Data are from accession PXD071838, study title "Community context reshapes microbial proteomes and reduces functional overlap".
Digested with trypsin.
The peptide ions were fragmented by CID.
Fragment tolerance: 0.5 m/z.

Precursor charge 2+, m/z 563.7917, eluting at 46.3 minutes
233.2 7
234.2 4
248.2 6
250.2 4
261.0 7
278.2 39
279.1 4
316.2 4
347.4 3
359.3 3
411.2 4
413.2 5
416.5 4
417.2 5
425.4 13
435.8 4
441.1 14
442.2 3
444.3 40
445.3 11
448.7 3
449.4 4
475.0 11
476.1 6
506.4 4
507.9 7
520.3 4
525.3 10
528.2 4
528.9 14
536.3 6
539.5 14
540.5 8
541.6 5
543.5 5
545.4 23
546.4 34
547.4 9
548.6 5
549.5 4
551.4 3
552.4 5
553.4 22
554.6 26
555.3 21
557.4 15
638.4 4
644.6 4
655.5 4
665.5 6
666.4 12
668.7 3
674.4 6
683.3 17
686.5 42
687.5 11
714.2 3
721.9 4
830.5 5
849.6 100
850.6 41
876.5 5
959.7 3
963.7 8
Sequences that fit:
- YNYELPISK (99%)
PTMs: none | Calculated monoisotopic mass: 1125.5706 Da | Share of listed intensity explained: 55% | Cleavages seen: 7 of 8 | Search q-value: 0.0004 | From protein: O-Antigen ligase (SAMN02745229_01343, A0A1M5XV14) | Position in protein: 172-180 | Neutral mass: 1125.569 Da | Order not shown by the fragments: S8-K9
Assigned peaks: y2 (234.2), a2 (250.2), b2 (278.2), y3 (347.4), a3 (413.2), y7^2 (425.4), b3 (441.1), b3 iso1 (442.2), y4 (444.3), y4 iso1 (445.3), y5-18 (539.5), y5 (557.4), b5-17 (666.4), b5 (683.3), y6 (686.5), y6 iso1 (687.5), y7 (849.6), y7 iso1 (850.6), b7-17 (876.5), y8 (963.7)